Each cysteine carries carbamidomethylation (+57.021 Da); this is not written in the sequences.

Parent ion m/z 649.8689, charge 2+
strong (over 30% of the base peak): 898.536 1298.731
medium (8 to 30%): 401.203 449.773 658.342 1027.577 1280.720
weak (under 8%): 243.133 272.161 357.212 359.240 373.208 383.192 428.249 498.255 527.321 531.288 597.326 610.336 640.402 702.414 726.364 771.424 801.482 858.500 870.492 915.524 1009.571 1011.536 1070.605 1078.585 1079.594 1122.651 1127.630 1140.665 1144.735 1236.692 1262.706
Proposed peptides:
  GTLEPVEK(hib)ALR (probable, 90%)
Molecular formula: C57H99N15O19; Theoretical neutral mass: 1297.7242 Da; Matched intensity: 80%; Bonds covered: 8 of 10; Order not shown by the fragments: G1-T2, L10-R11
Ion assignments: 243.13 internal LE | 272.16 b3 | 359.24 y3 | 373.21 a4 | 383.19 b4-H2O | 401.20 b4 | 449.77 y7++ | 498.26 b5 | 597.33 b6 | 702.41 y5 | 726.36 b7 | 801.48 y6 | 898.54 y7 | 1009.57 y8-H2O | 1011.54 b9 | 1027.58 y8 | 1122.65 y9-H2O | 1140.67 y9 | 1298.73 p

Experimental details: The material is from Mus musculus. Sample details: material: kidney. The peptides come from proteins digested with trypsin. Source instrument: timsTOF Pro. Peaks come from MaxQuant's processed lists, in which most multiply charged fragments are given as 1+.